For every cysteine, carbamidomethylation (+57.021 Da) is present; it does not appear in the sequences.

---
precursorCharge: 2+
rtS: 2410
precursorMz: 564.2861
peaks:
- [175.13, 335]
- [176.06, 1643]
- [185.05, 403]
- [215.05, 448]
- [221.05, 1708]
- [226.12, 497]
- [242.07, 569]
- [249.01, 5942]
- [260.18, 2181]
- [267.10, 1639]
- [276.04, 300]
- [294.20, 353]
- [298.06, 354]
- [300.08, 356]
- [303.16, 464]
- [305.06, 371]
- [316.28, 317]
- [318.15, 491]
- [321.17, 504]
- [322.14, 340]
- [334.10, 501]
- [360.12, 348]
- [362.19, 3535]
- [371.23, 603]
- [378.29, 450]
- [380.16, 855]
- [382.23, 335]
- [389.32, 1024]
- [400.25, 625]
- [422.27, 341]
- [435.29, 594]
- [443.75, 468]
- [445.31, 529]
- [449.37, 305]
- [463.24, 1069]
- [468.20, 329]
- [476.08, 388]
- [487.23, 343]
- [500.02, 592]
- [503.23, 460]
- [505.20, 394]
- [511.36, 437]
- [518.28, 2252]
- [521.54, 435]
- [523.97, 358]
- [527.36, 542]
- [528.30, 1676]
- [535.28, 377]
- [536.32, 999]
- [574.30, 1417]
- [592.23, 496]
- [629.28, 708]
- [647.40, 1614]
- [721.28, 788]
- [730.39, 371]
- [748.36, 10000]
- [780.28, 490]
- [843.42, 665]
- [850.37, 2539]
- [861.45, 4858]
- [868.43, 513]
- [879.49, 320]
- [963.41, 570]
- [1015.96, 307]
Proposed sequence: EHITEEELK
Reliability: almost certain
Error: +6.2 ppm; Share of listed intensity explained: 64%; Observed mass: 1126.558 Da
Fragment annotation:
260.18: y2 +LK
389.32: y3 +E
518.28: y4 +E
647.40: y5 +E
748.36: y6 +T
861.45: y7 +I
267.10: b2 +EH
380.16: b3 +I
868.43: b7
371.23: y3-H2O
629.28: y5-H2O
730.39: y6-H2O
843.42: y7-H2O
249.01: b2-H2O
362.19: b3-H2O
463.24: b4-H2O
592.23: b5-H2O
721.28: b6-H2O
850.37: b7-H2O
963.41: b8-H2O

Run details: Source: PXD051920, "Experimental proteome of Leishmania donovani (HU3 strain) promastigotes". Sampled organism(s): Leishmania donovani. The sample: strain: HU3; material: promastigote cells; time: mid-logarithmic growth phase; medium: RPMI with 10% fetal bovine serum and hemin. The protease used was trypsin. For these measurements the instrument was LTQ Orbitrap Velos. The fragment scans are low resolution (about ±0.5 m/z).